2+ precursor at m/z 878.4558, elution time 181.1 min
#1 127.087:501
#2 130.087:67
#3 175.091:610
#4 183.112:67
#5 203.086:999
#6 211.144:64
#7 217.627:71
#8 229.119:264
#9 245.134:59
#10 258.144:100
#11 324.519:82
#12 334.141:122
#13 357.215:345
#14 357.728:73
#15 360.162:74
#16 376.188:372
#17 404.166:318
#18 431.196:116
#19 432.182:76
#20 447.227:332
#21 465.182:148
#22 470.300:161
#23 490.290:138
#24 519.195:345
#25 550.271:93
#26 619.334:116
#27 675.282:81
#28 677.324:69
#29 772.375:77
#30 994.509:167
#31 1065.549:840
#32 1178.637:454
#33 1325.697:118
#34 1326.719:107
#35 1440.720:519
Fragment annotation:
  490.29 y4
  619.33 y5
  994.51 y8
  1065.55 y9
  1178.64 y10
  1325.70 y11
  1440.72 y12
  203.09 b2
  431.20 b4
  130.09 y1-NH3
  258.14 y2-H2O
  175.09 a2
  229.12 int(ID)
  245.13 int(MI)
  334.14 int(ADF)
  360.16 int(MID)
  376.19 int(IDF)
  447.23 int(DFIA)
Rank 1: AMIDFIADFLETIEK (firm)
Mods: none | Formula: C81H126N16O25S | Mass error: +9.7 ppm | Intensity explained: 67% | Bonds covered: 8 of 14 | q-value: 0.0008 | Source protein: Aromatic-L-amino-acid decarboxylase (NEMVEDRAFT_v1g204120, A7RYR9) | Residues: 12-26 | Organism: Nematostella vectensis | Order not fixed by the main ion series: A1-M2, D8-L10, T12-K15

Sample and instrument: Sample: Nematostella vectensis. Recorded for this sample: material: whole polyps (3 females pooled); strain: North Carolina population; treatment: control (20 °C, normal conditions). The peptides come from proteins digested with trypsin. Fragmentation was carried out by HCD, with Q Exactive as the instrument.